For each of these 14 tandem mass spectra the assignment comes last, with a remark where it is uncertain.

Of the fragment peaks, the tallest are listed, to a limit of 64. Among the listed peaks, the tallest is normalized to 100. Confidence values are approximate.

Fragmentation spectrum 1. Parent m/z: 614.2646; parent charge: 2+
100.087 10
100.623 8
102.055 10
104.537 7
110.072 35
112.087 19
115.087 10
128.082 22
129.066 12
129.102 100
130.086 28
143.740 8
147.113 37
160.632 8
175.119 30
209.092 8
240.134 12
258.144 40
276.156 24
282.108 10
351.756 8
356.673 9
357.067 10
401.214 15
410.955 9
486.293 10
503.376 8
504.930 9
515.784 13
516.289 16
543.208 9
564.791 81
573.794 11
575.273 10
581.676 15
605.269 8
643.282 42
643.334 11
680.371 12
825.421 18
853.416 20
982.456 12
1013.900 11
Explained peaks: no assignments
Candidate sequences: no peptide assigned

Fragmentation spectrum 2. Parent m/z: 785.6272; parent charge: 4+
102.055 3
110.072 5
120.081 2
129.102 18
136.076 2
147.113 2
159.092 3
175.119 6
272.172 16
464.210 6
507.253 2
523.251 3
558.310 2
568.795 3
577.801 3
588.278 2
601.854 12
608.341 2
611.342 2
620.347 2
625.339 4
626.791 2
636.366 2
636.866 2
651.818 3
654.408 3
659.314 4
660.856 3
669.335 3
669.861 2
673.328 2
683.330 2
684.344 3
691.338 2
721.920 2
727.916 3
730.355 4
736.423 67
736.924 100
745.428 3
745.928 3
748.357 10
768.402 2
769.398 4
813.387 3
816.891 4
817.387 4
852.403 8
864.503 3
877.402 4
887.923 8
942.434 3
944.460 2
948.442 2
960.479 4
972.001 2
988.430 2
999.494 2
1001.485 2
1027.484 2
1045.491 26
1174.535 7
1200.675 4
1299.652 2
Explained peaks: 175.119 is y1, 464.210 is y4, 691.338 is y7, 748.357 is y8, 877.402 is y9, 948.442 is y10, 1045.491 is y11, 523.251 is y11 2+, 1174.535 is y12, 651.818 is y13 2+, 816.891 is y16 2+, 852.403 is y17 2+, 887.923 is y18 2+, 944.460 is y19 2+, 1001.485 is y20 2+, 129.102 is b2 2+, 654.408 is b5, 626.791 is b10 2+, 683.330 is b11 2+, 673.328 is y7-H2O, 730.355 is y8-H2O, 1027.484 is y11-H2O, 577.801 is b10-H3PO4 2+, 669.861 is b12-H3PO4 2+, 817.387 is b15-H2O 2+, 102.055 is imm E, 110.072 is imm H, 120.081 is imm F, 159.092 is imm W
Candidate sequences:
1. KKHLFS(+79.97)STENLAAGSWKEPAEGGGLSSDR | 40%
2. KKHLFSS(+79.97)TENLAAGSWKEPAEGGGLSSDR | 35%
3. KKHLFSST(+79.97)ENLAAGSWKEPAEGGGLSSDR | 20%

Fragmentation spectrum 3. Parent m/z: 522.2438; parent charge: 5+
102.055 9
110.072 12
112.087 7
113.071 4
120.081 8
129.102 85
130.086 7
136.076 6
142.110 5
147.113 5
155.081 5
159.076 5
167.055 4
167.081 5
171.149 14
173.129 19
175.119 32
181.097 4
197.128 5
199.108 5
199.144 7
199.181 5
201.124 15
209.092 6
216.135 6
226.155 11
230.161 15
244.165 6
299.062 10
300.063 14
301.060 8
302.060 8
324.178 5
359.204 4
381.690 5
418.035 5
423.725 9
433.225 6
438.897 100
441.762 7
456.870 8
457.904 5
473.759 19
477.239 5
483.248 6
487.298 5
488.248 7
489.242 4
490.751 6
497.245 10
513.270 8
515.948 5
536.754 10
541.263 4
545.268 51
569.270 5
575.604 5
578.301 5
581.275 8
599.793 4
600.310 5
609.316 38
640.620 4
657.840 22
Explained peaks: no assignments
Candidate sequences: none found

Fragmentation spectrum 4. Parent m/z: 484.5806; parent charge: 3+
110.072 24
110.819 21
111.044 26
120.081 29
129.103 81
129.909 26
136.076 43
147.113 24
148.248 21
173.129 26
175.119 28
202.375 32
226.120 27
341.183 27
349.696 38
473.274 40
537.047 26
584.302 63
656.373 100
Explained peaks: no assignments
Candidate sequences: unidentified

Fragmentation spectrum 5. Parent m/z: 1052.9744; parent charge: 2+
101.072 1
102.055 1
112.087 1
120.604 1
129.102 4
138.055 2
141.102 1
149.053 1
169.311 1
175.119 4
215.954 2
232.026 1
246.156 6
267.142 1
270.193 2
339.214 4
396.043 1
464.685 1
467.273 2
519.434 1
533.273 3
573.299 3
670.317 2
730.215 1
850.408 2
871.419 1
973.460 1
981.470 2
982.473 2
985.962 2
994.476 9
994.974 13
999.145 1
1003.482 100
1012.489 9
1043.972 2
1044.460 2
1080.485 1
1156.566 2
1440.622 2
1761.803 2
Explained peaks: no assignments
Candidate sequences: none found

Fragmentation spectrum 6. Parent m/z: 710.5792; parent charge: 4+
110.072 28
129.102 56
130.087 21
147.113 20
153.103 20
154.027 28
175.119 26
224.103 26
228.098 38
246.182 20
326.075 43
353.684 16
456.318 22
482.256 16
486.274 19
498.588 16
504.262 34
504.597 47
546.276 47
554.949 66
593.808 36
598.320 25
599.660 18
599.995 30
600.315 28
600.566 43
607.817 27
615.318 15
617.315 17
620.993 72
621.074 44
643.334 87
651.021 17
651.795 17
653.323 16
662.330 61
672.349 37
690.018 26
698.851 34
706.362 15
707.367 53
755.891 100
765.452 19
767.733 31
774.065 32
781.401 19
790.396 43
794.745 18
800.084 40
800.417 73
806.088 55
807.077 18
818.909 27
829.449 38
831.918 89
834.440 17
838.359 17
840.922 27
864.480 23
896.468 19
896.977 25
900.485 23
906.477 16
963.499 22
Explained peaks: no assignments
Candidate sequences: none found

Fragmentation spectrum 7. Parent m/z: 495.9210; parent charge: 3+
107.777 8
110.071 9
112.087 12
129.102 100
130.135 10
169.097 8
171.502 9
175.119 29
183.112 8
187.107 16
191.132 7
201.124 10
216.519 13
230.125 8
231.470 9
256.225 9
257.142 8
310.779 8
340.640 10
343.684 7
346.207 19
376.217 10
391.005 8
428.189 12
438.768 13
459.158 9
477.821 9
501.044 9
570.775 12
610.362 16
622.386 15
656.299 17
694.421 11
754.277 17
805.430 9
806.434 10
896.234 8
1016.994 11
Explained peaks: no assignments
Candidate sequences: unknown

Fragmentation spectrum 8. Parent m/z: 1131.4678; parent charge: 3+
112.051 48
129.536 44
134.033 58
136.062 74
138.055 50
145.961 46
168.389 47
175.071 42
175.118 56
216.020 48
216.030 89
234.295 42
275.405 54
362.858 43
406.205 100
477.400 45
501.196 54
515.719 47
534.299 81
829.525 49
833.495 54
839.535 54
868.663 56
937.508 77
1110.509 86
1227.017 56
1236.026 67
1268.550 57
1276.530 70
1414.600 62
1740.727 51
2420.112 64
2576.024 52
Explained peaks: no assignments
Candidate sequences: not identified

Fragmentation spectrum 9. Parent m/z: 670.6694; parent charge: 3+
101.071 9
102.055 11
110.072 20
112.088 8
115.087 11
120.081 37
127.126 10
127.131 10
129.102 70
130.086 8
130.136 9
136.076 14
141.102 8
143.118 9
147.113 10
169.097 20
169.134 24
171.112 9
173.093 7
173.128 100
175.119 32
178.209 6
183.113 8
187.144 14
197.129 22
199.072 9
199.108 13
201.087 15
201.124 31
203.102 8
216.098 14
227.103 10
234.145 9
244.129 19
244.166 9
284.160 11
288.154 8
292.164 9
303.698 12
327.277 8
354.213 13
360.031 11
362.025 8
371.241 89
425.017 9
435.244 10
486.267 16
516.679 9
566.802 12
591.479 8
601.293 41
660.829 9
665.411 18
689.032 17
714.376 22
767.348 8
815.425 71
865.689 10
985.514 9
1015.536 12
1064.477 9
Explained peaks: 175.119 is y1, 371.241 is y3, 486.267 is y4, 601.293 is y5, 714.376 is y6, 815.425 is y7, 1015.536 is y9, 201.124 is b2, 288.154 is b3, 354.213 is y3-NH3, 183.113 is b2-H2O, 1064.477 is b10-H2O, 173.128 is a2, 169.134 is int. PV-CO, 197.129 is int. PV, 216.098 is int. SQ, 244.129 is int. GVS, 101.071 is imm Q, 112.088 is imm R-NH3
Candidate sequences:
1. SISQQKS(+79.97)GVSITIDDPVR | 75%
2. SIS(+79.97)QQKSGVSITIDDPVR | 10%
3. SISQQKSGVS(+79.97)ITIDDPVR | 10%

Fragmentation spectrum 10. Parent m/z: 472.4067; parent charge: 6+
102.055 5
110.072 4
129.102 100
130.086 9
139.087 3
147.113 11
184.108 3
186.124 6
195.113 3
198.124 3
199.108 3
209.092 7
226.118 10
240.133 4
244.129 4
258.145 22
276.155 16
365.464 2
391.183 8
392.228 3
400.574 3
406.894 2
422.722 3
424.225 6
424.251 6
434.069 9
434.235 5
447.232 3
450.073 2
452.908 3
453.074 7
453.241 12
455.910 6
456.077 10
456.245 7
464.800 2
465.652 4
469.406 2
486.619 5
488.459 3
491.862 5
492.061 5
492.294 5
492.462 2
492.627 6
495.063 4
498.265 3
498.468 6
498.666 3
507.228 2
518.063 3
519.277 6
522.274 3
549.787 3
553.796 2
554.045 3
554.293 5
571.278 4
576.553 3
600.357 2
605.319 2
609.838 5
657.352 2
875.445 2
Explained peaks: no assignments
Candidate sequences: none found

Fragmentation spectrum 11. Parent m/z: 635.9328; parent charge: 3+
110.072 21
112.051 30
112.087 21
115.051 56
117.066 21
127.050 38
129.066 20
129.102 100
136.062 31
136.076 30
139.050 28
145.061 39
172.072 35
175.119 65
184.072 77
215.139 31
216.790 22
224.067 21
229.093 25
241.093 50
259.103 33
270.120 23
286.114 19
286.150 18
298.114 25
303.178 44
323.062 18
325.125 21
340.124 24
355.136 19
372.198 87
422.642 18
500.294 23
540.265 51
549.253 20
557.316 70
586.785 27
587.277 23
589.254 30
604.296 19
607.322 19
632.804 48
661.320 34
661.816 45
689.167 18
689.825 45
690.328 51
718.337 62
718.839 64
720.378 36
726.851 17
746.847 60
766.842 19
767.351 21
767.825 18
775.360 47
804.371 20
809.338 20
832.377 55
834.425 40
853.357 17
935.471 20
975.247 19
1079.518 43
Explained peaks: no assignments
Candidate sequences: unassigned

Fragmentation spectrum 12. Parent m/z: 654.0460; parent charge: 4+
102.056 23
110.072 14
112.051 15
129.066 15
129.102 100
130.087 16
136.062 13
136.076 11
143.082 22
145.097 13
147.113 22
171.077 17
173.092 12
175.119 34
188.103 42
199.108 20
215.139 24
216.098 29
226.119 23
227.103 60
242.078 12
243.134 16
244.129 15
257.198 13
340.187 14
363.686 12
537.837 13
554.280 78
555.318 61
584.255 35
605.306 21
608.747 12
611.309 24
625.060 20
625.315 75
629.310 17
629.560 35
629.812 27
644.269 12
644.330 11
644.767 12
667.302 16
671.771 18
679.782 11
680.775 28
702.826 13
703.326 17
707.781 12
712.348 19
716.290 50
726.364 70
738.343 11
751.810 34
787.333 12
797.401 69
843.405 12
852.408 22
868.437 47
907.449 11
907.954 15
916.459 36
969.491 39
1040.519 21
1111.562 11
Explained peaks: no assignments
Candidate sequences: no confident match

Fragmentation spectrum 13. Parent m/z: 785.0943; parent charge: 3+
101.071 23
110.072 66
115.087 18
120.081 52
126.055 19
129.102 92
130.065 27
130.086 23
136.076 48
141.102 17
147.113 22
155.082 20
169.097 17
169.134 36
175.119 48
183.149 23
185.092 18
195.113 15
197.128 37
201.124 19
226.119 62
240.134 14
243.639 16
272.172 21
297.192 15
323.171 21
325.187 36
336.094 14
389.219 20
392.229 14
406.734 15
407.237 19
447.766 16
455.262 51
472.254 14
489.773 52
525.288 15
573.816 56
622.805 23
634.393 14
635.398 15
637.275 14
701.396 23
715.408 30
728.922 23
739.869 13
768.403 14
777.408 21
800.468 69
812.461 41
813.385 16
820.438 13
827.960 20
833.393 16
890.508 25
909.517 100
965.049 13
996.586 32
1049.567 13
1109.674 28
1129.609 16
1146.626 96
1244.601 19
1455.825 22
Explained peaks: no assignments
Candidate sequences: none found

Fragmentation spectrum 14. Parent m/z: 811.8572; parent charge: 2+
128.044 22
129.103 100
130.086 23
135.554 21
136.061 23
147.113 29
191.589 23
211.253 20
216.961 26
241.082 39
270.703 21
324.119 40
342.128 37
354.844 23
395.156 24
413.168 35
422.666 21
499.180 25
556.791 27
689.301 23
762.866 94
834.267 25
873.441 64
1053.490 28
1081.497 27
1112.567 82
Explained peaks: no assignments
Candidate sequences: not identified

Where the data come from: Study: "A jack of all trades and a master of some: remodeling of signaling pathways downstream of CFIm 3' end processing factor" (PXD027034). Organism: Homo sapiens. The study examines the signalling pathways downstream of the mammalian 3' end processing factor CFIm. Human cell lines with siRNA knockdown or stable overexpression of CFIm25 (NUDT21) or CFIm68 (CPSF6) were profiled by multi-omics, including TMT-labelled proteome and phosphoproteome analysis. These runs are phosphopeptide-enriched TMT pools that each combine several conditions. Instrument: Q Exactive HF.